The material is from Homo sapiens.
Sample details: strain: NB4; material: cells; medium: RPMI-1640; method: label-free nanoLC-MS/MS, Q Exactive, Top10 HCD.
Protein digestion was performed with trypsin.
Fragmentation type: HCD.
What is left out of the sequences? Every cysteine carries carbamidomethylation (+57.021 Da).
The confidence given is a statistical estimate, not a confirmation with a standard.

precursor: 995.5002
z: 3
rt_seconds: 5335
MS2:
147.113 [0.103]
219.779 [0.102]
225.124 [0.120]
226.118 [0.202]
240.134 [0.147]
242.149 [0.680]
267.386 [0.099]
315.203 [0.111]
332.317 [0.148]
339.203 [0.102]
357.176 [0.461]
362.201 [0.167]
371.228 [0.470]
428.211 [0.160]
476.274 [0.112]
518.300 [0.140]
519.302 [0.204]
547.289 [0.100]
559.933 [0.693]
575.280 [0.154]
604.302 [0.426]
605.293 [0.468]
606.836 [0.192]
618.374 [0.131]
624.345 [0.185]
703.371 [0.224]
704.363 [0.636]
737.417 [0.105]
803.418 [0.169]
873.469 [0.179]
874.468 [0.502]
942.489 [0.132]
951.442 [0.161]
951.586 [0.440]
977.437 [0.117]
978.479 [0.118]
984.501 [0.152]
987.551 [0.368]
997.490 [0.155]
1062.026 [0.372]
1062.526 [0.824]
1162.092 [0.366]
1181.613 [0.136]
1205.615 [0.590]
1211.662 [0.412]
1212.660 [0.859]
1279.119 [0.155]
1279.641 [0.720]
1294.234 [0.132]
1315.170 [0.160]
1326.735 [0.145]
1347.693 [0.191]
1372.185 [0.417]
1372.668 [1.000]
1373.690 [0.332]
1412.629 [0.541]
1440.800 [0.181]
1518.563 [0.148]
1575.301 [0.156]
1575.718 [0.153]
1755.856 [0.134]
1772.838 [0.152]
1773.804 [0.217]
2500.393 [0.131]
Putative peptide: LQDAFSSIGQSCHLDLPQIAVVGGQ[+0.9840]SAGK
Match confidence: very strong
Modified residues: deamidation on Q25 | Monoisotopic mass: 2983.4709 Da | Precursor error: +2.6 ppm | Explained intensity: 47% | Backbone bonds with an ion: 14 of 28 | Source protein: Dynamin-2 (DNM2, P50570) | Taxon: Homo sapiens | Neutral mass: 2983.479 Da
Identified fragments: 147.113 y1+; 225.124 b2-NH3+; 226.118 int PQ; 242.149 b2+; 339.203 int LPQ; 357.176 b3+; 362.201 y4+; 428.211 b4+; 547.289 a5+; 575.280 b5+; 605.293 y7+; 606.836 y13++; 704.363 y8+; 803.418 y9+; 874.468 y10+; 987.551 y11+; 1062.026 y21++; 1062.526 y21++ iso1; 1162.092 y23++; 1181.613 b22-H2O++; 1205.615 y24++; 1212.660 y13+; 1279.119 y25++; 1372.185 y27++; 1772.838 b16+